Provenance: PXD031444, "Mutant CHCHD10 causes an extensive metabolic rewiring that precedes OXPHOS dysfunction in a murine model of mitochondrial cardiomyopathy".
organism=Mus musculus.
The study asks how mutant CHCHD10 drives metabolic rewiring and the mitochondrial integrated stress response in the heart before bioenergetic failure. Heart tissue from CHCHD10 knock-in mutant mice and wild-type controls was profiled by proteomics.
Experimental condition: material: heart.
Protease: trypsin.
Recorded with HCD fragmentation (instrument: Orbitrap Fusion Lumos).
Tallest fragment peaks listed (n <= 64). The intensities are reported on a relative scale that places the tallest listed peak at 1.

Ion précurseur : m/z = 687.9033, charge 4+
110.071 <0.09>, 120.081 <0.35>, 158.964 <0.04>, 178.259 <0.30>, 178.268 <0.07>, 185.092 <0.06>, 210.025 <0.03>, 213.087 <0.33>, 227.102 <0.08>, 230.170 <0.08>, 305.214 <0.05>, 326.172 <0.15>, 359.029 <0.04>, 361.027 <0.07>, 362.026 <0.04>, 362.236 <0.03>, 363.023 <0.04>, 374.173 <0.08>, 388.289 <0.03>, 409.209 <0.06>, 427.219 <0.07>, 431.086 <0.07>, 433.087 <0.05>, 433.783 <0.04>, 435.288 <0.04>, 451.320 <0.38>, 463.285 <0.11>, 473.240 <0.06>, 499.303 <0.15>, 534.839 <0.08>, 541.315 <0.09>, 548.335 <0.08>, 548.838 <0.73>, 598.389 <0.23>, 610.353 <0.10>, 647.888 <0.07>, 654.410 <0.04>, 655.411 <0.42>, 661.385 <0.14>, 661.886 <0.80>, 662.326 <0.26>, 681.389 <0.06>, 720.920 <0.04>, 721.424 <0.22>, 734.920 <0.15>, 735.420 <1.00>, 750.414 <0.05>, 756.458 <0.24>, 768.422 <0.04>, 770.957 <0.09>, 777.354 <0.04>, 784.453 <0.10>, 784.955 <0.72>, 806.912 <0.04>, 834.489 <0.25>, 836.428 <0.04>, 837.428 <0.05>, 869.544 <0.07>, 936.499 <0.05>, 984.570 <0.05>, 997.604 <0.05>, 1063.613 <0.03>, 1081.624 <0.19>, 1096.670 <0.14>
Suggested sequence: [+304.2071]-K[+304.2071]EMVPEFVVPDLTGFK[+304.2071]
How sure: secure, 99%
PTMs: a TMTpro tag on the N-terminus, a TMTpro tag on K1 and a TMTpro tag on K16
Elemental formula: C110[13C]21H209N21[15N]6O33S
Calculated monoisotopic mass: 2747.5753 Da
Precursor mass error: +3.2 ppm
Backbone bonds with an ion: 13 of 15
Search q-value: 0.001
Protein match: Large ribosomal subunit protein mL41 (Mrpl41, Q9CQN7)
Species: Mus musculus
Measured neutral mass: 2747.584 Da
Specificity: one end was not made by the enzyme
Marked peaks:
735.420: b7++
661.886: b6++
548.838: b4++
784.955: b8++
655.411: y3
451.320: y1
120.081: imm(F)
213.087: internal-PD
834.489: b9++
756.458: y4
598.389: y2
1081.624: y7
326.172: internal-VPE
499.303: b3++
1096.670: b4
541.315: y7++
374.173: internal-PEF
227.102: internal-PE
427.219: internal-PDLT
869.544: y5
185.092: internal-PD-CO
473.240: internal-VPEF
305.214: whole tag
997.604: b3
984.570: y6
433.783: b2++
1063.613: y7-H2O